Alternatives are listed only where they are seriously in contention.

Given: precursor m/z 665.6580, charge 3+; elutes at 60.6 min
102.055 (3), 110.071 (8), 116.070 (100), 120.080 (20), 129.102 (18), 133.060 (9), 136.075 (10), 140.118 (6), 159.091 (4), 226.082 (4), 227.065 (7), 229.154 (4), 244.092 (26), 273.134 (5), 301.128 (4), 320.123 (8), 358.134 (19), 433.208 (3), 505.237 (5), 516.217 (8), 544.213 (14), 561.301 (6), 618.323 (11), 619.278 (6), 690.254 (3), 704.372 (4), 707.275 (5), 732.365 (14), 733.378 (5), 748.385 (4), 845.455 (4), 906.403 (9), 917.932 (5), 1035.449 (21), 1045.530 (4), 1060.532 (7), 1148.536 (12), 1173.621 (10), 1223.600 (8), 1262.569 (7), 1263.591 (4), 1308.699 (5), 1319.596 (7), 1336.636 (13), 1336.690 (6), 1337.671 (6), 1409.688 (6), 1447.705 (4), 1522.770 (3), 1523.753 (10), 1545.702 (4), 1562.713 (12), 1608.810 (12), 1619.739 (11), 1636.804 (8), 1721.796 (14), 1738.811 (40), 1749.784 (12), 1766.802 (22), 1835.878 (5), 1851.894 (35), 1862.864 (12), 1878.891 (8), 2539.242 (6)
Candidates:
#1 DQNWYKAELNGKDGFIP - near certain
Modifications: none
Calculated monoisotopic mass: 1993.9534 Da
Bonds covered: 13 of 16
Protein: Growth factor receptor-bound protein 2 (GRB2, Q3T0F9)
Position in protein: 33-49
Precursor neutral mass: 1993.952 Da
Interpreted peaks:
102.06 → imm. E
116.07 → y1+
120.08 → imm. F
136.08 → imm. Y
159.09 → imm. W
226.08 → b2-H2O+
227.07 → b2-NH3+
229.15 → y2+
244.09 → b2+
273.13 → internal-NW-CO
301.13 → internal-NW
320.12 → internal-DGF
358.13 → b3+
433.21 → internal-DGFI
516.22 → a4+
544.21 → b4+
690.25 → b5-NH3+
707.28 → b5+
733.38 → y7+
906.40 → b7+
1035.45 → b8+
1148.54 → b9+
1262.57 → b10+
1319.60 → b11+
1545.70 → b13-NH3+
1562.71 → b13+
1619.74 → b14+
1738.81 → a15+
1749.78 → b15-NH3+
1766.80 → b15+
1862.86 → b16-NH3+

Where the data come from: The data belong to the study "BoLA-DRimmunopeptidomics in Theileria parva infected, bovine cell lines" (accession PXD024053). Sample source (organism): Bos taurus. Peptides analyzed as is, no protease digest.